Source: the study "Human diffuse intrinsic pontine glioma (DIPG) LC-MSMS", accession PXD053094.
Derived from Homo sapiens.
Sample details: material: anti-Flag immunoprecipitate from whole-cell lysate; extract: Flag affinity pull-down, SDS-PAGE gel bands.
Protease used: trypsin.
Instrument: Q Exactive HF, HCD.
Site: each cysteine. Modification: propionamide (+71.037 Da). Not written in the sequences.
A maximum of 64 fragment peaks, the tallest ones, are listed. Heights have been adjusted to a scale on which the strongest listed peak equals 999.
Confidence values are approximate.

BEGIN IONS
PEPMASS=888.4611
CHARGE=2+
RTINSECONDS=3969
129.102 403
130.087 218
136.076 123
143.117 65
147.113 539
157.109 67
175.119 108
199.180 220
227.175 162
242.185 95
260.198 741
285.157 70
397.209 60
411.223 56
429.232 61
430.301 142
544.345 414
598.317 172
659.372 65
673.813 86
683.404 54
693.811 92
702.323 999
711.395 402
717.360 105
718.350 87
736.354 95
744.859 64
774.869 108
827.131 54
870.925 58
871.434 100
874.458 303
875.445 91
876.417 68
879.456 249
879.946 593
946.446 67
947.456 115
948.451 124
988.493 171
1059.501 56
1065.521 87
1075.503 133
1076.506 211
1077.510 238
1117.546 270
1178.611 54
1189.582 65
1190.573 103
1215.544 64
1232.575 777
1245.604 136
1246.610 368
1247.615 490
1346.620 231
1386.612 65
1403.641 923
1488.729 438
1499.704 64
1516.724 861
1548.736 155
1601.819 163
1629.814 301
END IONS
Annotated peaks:
129.102	y1-H2O
130.087	y1-NH3
136.076	imm(Y)
147.113	y1
199.180	II-CO internal
227.175	II internal
242.185	y2-H2O
260.198	y2
285.157	NGI internal
430.301	y4
544.345	y5
598.317	b5
659.372	y6
673.813	b11++
683.404	a6
693.811	b12-NH3++
702.323	b12++
711.395	b6
874.458	b7
879.456	precursor-H2O++
879.946	precursor-NH3++
988.493	b8
1065.521	y9
1117.546	b9
1178.611	y10
1215.544	b10-NH3
1232.575	b10
1346.620	b11
1386.612	b12-NH3
1403.641	b12
1488.729	a13
1499.704	b13-NH3
1516.724	b13
1601.819	y14-H2O
1629.814	b14
Interpretation: RGPCIIYNEDNGIIK
Confidence: very strong
Calculated mass: 1774.9036 Da; Mass error: +2.3 ppm; Share of listed intensity explained: 75%; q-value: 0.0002; Source protein: Large ribosomal subunit protein uL4 (RPL4, P36578); Measured neutral mass: 1774.908 Da; Residues whose order the peaks leave open: R1-I5